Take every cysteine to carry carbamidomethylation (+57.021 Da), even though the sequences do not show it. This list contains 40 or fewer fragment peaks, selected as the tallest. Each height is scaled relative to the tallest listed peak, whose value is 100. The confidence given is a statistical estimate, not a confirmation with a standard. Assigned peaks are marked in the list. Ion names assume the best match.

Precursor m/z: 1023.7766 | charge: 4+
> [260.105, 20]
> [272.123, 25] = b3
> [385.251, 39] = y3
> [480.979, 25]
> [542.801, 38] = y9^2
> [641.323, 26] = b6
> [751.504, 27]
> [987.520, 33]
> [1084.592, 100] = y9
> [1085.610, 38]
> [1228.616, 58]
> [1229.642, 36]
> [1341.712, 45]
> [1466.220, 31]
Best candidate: DGVIQQFGTPQQIYNDPANLFVASFIGSPPMNFIPLR
Confidence: 60%
Precursor neutral mass: 4091.077 Da

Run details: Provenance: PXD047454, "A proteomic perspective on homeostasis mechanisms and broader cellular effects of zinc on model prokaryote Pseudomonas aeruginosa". The sample under study is from Pseudomonas aeruginosa PAO1. Recorded for this sample: material: cells; medium: M9 minimal medium; time: 16 h (mid-log phase). Protease: trypsin. Spectra from Q Exactive.